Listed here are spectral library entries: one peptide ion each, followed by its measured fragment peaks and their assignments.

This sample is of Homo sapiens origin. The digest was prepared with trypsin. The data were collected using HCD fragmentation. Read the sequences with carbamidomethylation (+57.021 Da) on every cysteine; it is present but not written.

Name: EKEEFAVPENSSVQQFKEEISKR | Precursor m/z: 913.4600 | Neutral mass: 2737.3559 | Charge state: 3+
|mass/charge|Height|annotation|
|:-:|:-:|:-:|
|110.0716|14||
|120.0809|41|imm. F|
|126.0552|14||
|127.0393|16||
|129.1022|100||
|136.0759|26||
|138.0547|39||
|147.1126|12||
|163.0598|11||
|168.0650|11||
|175.1189|54|y1|
|195.1127|10||
|199.1079|11|int. PE-CO|
|204.0869|21||
|222.1240|13||
|227.1030|18|int. PE|
|240.1340|44|b2-H2O|
|258.1446|16|b2|
|259.0924|10|int. EE|
|341.1437|16|int. PEN|
|369.1767|14|b3-H2O|
|387.1877|12|b3|
|388.1514|13||
|390.2459|14|y3|
|498.2221|9|b4-H2O|
|503.3312|9|y4|
|596.2701|10||
|632.3744|11|y5|
|761.4122|22|y6|
|815.3970|9|b7-H2O|
|840.9356|11||
|889.5104|10|y7|
|944.9750|10|y16-NH3^2|
|953.4854|57|y16^2|
|1003.0188|9|y17^2|
|1036.5817|23|y8|
|1037.5713|10||
|1164.6377|13|y9|
|1292.7090|18|y10|
|1293.6879|10||
//
Estimated probability: 0.99

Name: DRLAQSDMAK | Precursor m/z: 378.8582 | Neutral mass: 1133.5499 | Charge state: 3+
|mass/charge|Height|annotation|
|:-:|:-:|:-:|
|110.0720|11||
|127.0871|13||
|129.0662|9||
|129.1028|61|y1-H2O|
|130.0867|32|y1-NH3|
|136.0761|37||
|143.1183|11||
|147.1132|57|y1|
|169.0976|8||
|169.1339|11||
|171.0770|8||
|171.1130|11||
|175.1196|8||
|186.1240|8||
|189.0874|7||
|200.1402|11|y2-H2O|
|203.0668|8|int. SD|
|207.1134|14||
|217.1375|23||
|218.1508|53|y2|
|227.1033|9||
|244.1661|37||
|255.1093|56|b2-NH3|
|265.0862|8||
|272.1360|100|b2|
|315.2034|15||
|334.1073|15|int. SDM|
|349.1913|40|y3|
|357.2251|31|a3|
|369.1420|15||
|385.2203|97|b3|
|412.2589|16||
|428.2627|34|a4|
|456.2579|95|b4|
|464.2180|24|y4|
|473.2844|47||
|551.2502|49|y5|
|584.3156|17|b5|
|644.2687|11||
|662.2827|34|y6-NH3|
//
Estimated probability: 0.99